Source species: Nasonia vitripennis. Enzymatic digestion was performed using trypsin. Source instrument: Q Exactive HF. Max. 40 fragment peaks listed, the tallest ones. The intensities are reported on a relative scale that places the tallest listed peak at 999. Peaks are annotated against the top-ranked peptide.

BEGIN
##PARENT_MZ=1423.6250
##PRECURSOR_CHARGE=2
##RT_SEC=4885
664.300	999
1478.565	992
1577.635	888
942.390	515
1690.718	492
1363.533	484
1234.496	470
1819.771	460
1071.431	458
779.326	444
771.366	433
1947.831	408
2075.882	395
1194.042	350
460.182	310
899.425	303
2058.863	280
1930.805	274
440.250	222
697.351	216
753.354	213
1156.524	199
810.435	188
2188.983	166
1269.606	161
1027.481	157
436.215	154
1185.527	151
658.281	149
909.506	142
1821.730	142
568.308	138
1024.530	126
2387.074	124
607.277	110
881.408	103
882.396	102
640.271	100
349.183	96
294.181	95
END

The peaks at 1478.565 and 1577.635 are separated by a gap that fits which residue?
Between the peaks lies a gap of 99.070, matching valine (V), for which the residue mass is 99.068.

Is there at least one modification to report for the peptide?
Modifications to report: none.

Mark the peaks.
664.30: y7
1478.57: y13
1577.64: y14
942.39: y9
1690.72: y15
1363.53: y12
1234.50: y11
1819.77: y16
1071.43: y10
779.33: y8
771.37: b7
1947.83: y17
2075.88: y18
1194.04: y21²⁺
460.18: b4
899.43: b8
2058.86: y18-NH3
1930.81: y17-NH3
440.25: PTLQ internal
697.35: PTLQQE internal
753.35: b7-H2O
1156.52: b10
1269.61: b11
1027.48: b9
436.22: y4
1185.53: y21-NH3²⁺
658.28: b6
568.31: PTLQQ internal
2387.07: y21
607.28: y6
881.41: b8-H2O
882.40: b8-NH3
640.27: b6-H2O
349.18: y3

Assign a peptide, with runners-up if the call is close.
TGWDPTLQQEIVDEYEYDGGNSSSR (0.99)

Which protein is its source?
Spectrin beta chain (A0A7M7QIP2), residues 10 to 34 (other genes whose proteins hold it: 8).

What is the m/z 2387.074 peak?
The peak at m/z 2387.074 is y21: the last 21 residues (PTLQQEIVDEYEYDGGNSSSR), charge 1+.

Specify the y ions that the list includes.
y3, y4, y6, y7, y8, y9, y10, y11, y12, y13, y14, y15, y16, y17, y18 and y21.